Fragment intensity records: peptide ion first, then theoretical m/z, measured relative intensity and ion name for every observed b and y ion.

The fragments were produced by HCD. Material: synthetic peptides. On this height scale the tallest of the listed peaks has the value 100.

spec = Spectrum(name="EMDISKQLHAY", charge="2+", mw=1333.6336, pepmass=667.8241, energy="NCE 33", ions=[
    (182.081,36,"y1"),
    (253.118,26,"y2"),
    (261.090,16,"b2"),
    (376.117,54,"b3"),
    (380.211,4,"y6(2+)"),
    (390.177,62,"y3"),
    (423.727,9,"y7(2+)"),
    (480.269,16,"y8(2+)"),
    (489.201,5,"b4"),
    (503.261,21,"y4"),
    (537.783,26,"y9(2+)"),
    (541.769,41,"b9(2+)"),
    (576.233,5,"b5"),
    (577.287,32,"b10(2+)"),
    (603.303,22,"y10(2+)"),
    (631.320,23,"y5"),
    (704.328,5,"b6"),
    (759.415,30,"y6"),
    (832.387,14,"b7"),
    (846.447,100,"y7"),
    (945.471,30,"b8"),
    (959.531,22,"y8"),
    (1074.558,39,"y9"),
    (1082.530,7,"b9")
])

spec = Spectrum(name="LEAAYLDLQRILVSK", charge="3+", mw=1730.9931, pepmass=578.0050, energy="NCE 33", ions=[
    (147.113,21,"y1"),
    (234.145,76,"y2"),
    (243.134,100,"b2"),
    (314.171,24,"b3"),
    (333.213,27,"y3"),
    (385.208,4,"b4"),
    (446.297,11,"y4"),
    (478.816,13,"y8(2+)"),
    (536.330,13,"y9(2+)"),
    (548.271,1,"b5"),
    (559.381,4,"y5"),
    (587.317,2,"b10(2+)"),
    (592.872,28,"y10(2+)"),
    (674.403,43,"y11(2+)"),
    (709.922,30,"y12(2+)"),
    (715.482,8,"y6"),
    (745.440,77,"y13(2+)"),
    (809.962,21,"y14(2+)"),
    (843.541,11,"y7"),
    (956.625,15,"y8"),
    (1071.652,29,"y9"),
    (1173.626,2,"b10"),
    (1184.736,17,"y10"),
    (1286.710,2,"b11"),
    (1347.799,4,"y11"),
    (1418.837,1,"y12")
])

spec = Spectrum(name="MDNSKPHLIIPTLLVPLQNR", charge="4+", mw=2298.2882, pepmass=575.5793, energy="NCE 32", ions=[
    (175.119,3,"y1"),
    (247.075,2,"b2"),
    (289.162,1,"y2"),
    (314.182,35,"y5(2+)"),
    (363.716,2,"y6(2+)"),
    (417.220,9,"y3"),
    (448.150,1,"b4"),
    (462.224,2,"b8(2+)"),
    (518.766,7,"b9(2+)"),
    (530.305,9,"y4"),
    (575.308,15,"b10(2+)"),
    (576.245,2,"b5"),
    (623.834,2,"b11(2+)"),
    (627.357,100,"y5"),
    (628.366,29,"b17(3+)"),
    (674.358,18,"b12(2+)"),
    (726.426,7,"y6"),
    (730.900,22,"b13(2+)"),
    (787.442,7,"b14(2+)"),
    (839.510,2,"y7"),
    (1036.524,4,"b9"),
    (1149.609,12,"b10")
])

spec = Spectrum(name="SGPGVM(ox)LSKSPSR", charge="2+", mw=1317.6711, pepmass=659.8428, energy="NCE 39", ions=[
    (145.061,5,"b2"),
    (175.119,27,"y1"),
    (242.114,6,"b3"),
    (299.135,35,"b4"),
    (331.185,3,"y6(2+)"),
    (359.204,35,"y3"),
    (387.727,5,"y7(2+)"),
    (398.203,13,"b5"),
    (446.236,48,"y4"),
    (461.245,11,"y8(2+)"),
    (510.779,6,"y9(2+)"),
    (539.290,8,"y10(2+)"),
    (574.331,34,"y5"),
    (587.816,40,"y11(2+)"),
    (616.327,6,"y12(2+)"),
    (661.363,100,"y6"),
    (774.447,89,"y7"),
    (921.482,31,"y8"),
    (1020.551,5,"y9"),
    (1077.572,10,"y10")
])